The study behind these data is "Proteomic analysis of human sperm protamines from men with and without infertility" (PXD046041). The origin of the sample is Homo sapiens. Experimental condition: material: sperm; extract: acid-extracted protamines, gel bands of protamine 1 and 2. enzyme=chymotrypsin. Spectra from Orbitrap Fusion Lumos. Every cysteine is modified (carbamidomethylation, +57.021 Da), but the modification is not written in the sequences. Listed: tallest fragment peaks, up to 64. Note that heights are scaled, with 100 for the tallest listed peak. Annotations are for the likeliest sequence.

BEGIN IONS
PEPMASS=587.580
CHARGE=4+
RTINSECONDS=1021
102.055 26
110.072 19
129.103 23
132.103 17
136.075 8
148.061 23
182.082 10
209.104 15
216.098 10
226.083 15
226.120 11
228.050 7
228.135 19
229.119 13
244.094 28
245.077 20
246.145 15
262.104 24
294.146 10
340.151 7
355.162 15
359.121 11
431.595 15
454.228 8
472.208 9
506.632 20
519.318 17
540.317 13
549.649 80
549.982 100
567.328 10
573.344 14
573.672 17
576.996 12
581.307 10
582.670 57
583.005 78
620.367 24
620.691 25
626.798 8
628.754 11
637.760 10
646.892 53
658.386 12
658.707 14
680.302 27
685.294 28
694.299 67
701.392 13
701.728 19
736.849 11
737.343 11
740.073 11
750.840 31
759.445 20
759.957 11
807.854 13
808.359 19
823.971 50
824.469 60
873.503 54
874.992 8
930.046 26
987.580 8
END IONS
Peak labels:
132.103,y1 +L
246.145,y2 +N
701.392,y6
519.318,b4
646.892,b11 2+
431.595,b11 3+
759.445,b13 2+ +PQ
506.632,b13 3+
823.971,b14 2+ +E
549.649,b14 3+
873.503,b15 2+ +V
582.670,b15 3+
930.046,b16 2+ +L
620.367,b16 3+
658.386,b17 3+ +N
228.135,y2-H2O
229.119,y2-NH3
472.208,y4-NH3
355.162,internal PQE
454.228,internal PQEV
102.055,E immonium
110.072,H immonium
549.982,b14 3+ M+1
583.005,b15 3+ M+1
824.469,b14 2+ M+1
Best match: RPKHPIKHQGLPQEVLNENL
Match confidence: 90%
Modifications: none; Monoisotopic mass: 2346.2920 Da; Matched intensity: 57%; Bond coverage: 9 of 19; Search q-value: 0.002; Protein match: Alpha-S1-casein (CSN1S1, P02662); Position in protein: 16-35; Stretches of unproven order: R1-H4, P5-L11, P12-Q13